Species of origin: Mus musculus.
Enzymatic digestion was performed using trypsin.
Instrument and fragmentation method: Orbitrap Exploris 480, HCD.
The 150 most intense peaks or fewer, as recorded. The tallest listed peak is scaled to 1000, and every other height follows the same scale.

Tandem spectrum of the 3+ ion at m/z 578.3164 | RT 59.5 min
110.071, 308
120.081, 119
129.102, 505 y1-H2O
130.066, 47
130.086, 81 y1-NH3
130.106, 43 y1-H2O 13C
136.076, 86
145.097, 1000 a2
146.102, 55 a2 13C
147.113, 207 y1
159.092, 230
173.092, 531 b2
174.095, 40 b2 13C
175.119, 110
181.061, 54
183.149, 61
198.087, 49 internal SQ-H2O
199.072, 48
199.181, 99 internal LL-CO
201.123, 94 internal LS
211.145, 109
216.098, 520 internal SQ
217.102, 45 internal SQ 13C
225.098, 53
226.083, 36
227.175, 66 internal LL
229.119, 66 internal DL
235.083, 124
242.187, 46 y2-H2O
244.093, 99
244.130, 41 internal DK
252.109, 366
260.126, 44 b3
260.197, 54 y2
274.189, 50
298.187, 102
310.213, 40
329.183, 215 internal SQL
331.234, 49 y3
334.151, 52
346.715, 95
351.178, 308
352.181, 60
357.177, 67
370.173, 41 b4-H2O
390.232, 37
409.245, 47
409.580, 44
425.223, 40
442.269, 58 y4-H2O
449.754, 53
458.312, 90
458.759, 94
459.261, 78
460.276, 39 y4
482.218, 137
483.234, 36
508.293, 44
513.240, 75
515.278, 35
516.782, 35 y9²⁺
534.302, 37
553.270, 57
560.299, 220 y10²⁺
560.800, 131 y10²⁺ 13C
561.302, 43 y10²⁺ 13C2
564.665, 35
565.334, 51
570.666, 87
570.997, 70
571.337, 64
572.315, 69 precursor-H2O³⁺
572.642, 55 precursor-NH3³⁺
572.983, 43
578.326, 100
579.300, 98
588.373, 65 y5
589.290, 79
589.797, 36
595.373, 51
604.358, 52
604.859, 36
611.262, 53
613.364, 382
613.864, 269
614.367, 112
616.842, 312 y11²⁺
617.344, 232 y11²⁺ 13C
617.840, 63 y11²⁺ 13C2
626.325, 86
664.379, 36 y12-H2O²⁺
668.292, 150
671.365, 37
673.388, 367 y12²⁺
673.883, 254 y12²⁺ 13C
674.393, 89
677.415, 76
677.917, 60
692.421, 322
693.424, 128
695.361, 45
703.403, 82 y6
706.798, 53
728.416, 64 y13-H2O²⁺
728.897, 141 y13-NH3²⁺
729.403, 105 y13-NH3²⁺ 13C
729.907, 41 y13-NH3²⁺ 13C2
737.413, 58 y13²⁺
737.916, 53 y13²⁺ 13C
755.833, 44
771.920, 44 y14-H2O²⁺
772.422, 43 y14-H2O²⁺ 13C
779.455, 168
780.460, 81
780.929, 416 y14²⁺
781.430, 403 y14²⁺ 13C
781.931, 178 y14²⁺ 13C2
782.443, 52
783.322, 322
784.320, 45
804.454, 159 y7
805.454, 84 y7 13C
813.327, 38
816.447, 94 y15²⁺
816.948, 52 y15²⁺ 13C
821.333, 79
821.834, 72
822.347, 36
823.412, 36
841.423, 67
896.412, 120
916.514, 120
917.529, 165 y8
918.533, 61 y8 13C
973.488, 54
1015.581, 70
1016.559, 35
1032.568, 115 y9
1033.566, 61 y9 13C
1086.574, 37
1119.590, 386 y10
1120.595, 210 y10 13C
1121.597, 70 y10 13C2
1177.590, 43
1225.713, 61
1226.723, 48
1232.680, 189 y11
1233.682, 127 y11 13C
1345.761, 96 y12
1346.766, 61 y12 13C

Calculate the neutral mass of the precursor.
1731.927 Da, where the mass equals 3 times (m/z − 1.00728).

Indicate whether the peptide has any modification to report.
Modifications to report: none.

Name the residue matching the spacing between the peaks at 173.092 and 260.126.
Difference 87.034, in line with serine (S) (residue mass 87.032).

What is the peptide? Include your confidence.
* TASQLLSDLTDKEALK, 0.99

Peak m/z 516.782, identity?
What appears at m/z 516.782 is y9²⁺, namely the last 9 residues (DLTDKEALK), charge 2+.

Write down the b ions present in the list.
b2 and b3.

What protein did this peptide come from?
DNA repair protein RAD50 (Rad50, P70388), residues 410 to 425.

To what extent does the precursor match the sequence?
Compared with the calculated m/z (578.3158), the error amounts to +1.1 ppm.